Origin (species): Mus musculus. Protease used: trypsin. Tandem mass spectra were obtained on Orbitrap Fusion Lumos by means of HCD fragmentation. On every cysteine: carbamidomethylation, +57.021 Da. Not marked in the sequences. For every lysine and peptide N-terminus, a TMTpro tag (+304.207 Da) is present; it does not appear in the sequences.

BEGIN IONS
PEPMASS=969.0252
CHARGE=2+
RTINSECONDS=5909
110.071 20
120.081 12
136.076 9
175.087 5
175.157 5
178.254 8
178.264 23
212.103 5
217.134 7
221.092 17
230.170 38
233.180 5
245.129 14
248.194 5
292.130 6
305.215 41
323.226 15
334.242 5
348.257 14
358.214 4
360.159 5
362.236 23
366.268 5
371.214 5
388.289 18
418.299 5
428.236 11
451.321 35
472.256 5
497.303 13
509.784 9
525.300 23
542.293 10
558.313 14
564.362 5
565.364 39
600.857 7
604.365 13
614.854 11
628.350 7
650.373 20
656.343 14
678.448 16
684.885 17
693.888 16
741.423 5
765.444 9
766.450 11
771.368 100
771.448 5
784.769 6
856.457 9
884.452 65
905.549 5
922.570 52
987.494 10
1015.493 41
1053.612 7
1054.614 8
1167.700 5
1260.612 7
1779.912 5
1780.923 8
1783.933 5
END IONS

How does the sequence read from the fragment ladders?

The precursor, m/z 969.0252 with charge state 2+, has neutral mass 1936.036 Da.

Start at 19.018 (water plus a proton) and follow the y series from the C-terminus:
y1 451.321: +432.303 = K(+304.21)
y2 565.364: +114.043 = N
y3 678.448: +113.084 = L/I
y5 922.570: +244.122 = maybe F + P, or L/I + M; order not shown
y6 1053.612: +131.042 = M
What is left from the last y ion to MH+: 883.43 = an unresolved gap

b ions: N-terminus first, starting mass one proton (1.007):
b1 362.236: +361.229 = G with the terminal +304.21
b2 525.300: +163.064 = Y
b3 656.343: +131.043 = M
b4 771.368: +115.025 = D
b5 884.452: +113.084 = L/I
b6 1015.493: +131.041 = M

Together the steps give GYMDLM<244.122>LNK, with each open stretch written as its mass. Any L could be I.

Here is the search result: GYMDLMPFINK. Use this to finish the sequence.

244.122 = PF (calculated 244.121)
Total: 1936.045 Da calculated, 1936.036 Da from the precursor.

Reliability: 0.90
Identified fragments:
Imm-F 120.081
Imm-Y 136.076
internal-PF-CO 217.134
internal-PF 245.129
whole tag 305.215
a1 334.242
internal-PFI 358.214
internal-MDL 360.159
b1 362.236
y1 451.321
internal-PFIN 472.256
a2 497.303
b2 525.300
y2 565.364
a3 628.350
b3 656.343
y3 678.448
b4 771.368
a5 856.457
b5 884.452
y5-NH3 905.549
y5 922.570
a6 987.494
b6 1015.493
y6 1053.612
y6 isotope 1054.614